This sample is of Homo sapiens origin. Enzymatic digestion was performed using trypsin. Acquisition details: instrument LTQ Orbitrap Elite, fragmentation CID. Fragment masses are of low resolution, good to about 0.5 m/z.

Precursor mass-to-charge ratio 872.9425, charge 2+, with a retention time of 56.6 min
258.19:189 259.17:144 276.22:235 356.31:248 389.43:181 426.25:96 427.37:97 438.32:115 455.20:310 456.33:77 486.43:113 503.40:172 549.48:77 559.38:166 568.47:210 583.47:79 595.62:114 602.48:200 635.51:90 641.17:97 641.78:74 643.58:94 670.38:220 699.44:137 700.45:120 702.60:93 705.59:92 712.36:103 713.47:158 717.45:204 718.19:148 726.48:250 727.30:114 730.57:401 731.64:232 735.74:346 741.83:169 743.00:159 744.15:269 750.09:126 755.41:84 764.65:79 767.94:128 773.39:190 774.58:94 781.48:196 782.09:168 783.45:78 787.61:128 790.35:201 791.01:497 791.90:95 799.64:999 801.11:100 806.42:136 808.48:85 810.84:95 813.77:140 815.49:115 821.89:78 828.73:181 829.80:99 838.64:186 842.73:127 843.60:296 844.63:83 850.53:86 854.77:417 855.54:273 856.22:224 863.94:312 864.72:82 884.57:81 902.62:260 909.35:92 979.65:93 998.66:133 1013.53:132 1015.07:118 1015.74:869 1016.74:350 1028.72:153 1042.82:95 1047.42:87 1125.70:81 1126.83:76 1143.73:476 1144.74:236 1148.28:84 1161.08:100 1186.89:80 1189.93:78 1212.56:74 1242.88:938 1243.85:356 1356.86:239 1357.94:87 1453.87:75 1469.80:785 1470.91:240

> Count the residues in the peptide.
Length: 16 residues.

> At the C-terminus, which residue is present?
E, glutamate.

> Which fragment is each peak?
276.22 is y2; 389.43 is y3; 427.37 is b4-NH3; 486.43 is y4-NH3; 503.40 is y4; 559.38 is b5; 602.48 is y5; 699.44 is b7-H2O; 713.47 is y6-NH3; 717.45 is b7; 730.57 is y6; 731.64 is y6 iso1; 735.74 is b14++; 799.64 is b15++; 843.60 is y7; 844.63 is y7 iso1; 863.94 is p-H2O++; 884.57 is b9-H2O; 902.62 is b9; 998.66 is b10-NH3; 1015.74 is b10; 1016.74 is b10 iso1; 1028.72 is y9; 1125.70 is b11-H2O; 1143.73 is b11; 1144.74 is b11 iso1; 1186.89 is y11; 1242.88 is b12; 1243.85 is b12 iso1; 1356.86 is b13; 1357.94 is b13 iso1; 1469.80 is b14; 1470.91 is b14 iso1

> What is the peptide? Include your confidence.
SLDKDGTGQIQVNIQE - 0.99

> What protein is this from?
Calpain small subunit 1 (CAPNS1, P04632), residues 245 to 260.